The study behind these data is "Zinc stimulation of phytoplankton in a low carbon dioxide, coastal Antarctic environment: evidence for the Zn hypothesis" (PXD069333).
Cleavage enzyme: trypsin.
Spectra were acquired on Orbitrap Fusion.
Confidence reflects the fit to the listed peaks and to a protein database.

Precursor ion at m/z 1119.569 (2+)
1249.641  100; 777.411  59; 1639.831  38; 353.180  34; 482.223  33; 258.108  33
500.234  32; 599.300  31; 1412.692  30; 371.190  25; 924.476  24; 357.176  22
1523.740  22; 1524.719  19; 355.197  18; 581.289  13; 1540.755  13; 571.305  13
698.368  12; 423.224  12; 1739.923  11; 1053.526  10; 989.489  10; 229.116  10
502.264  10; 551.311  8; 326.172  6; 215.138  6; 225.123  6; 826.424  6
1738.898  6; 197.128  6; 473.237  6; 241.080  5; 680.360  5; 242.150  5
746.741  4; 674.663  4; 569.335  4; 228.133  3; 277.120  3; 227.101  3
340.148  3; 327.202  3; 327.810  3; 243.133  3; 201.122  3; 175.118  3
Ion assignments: 423.224 (y3 +FEK) | 551.311 (y4 +K) | 680.360 (y5 +E) | 777.411 (y6 +P) | 924.476 (y7 +F) | 1053.526 (y8 +E) | 1249.641 (y10 +PV) | 1412.692 (y11 +Y) | 1540.755 (y12 +Q) | 1639.831 (y13 +V) | 1738.898 (y14 +V) | 243.133 (b2 +EL) | 371.190 (b3 +Q) | 500.234 (b4 +E) | 599.300 (b5 +V) | 698.368 (b6 +V) | 826.424 (b7 +Q) | 989.489 (b8 +Y) | 1523.740 (y12-NH3) | 225.123 (b2-H2O) | 353.180 (b3-H2O) | 482.223 (b4-H2O) | 581.289 (b5-H2O) | 215.138 (a2) | 571.305 (a5) | 197.128 (internal PV) | 201.122 (internal EV-CO) | 227.101 (internal PE) | 228.133 (internal VQ) | 229.116 (internal EV) | 242.150 (internal LQ) | 258.108 (internal QE) | 326.172 (internal PVE) | 327.202 (internal VVQ) | 355.197 (internal PEK) | 357.176 (internal QEV) | 473.237 (internal PVEF) | 502.264 (internal FPEK)
ID: ELQEVVQYPVEFPEKFEK - 99%
Mods: none
Calculated monoisotopic mass: 2237.1256 Da
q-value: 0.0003